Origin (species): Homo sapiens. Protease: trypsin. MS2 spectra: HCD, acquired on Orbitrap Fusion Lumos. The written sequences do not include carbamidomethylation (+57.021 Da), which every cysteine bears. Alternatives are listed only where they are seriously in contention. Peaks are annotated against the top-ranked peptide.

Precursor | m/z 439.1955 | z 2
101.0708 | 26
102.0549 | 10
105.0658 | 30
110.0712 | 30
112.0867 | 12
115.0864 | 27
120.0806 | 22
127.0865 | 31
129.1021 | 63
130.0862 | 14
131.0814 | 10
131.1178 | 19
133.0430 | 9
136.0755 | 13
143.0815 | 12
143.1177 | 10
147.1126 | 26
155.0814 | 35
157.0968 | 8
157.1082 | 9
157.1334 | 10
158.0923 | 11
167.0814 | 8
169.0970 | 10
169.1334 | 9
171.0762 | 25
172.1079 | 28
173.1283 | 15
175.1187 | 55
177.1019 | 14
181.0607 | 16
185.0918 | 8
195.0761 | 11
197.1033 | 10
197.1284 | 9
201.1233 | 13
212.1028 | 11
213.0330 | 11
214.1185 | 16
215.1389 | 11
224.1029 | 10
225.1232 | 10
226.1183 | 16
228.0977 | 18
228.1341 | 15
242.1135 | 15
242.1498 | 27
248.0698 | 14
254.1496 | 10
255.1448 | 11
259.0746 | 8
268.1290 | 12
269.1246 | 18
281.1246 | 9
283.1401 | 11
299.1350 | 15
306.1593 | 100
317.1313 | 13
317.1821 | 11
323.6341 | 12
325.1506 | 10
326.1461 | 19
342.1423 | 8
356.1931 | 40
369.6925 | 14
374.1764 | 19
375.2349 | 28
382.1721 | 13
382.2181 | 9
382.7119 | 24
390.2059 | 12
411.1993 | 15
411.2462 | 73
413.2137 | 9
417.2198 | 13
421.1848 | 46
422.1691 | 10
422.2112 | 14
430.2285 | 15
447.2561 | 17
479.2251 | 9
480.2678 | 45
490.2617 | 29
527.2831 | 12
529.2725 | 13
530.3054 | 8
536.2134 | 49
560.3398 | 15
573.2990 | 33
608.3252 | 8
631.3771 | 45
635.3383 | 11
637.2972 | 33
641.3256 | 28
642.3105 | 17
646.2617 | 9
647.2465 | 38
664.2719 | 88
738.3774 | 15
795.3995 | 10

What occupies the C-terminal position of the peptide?
That is arginine (R).

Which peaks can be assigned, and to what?
101.0708 (Q immonium), 112.0867 (R-NH3 immonium), 157.1082 (y_1-H2O), 158.0923 (y_1-NH3), 175.1187 (y_1), 214.1185 (b_3), 306.1593 (y_2), 323.6341 (y_5-H2O++), 325.1506 (b_4-NH3), 382.1721 (y_6++), 421.1848 (y_3), 536.2134 (y_4), 646.2617 (y_5-H2O), 647.2465 (y_5-NH3), 664.2719 (y_5)

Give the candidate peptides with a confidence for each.
GGVQDDMR
How sure: confident
Next best: none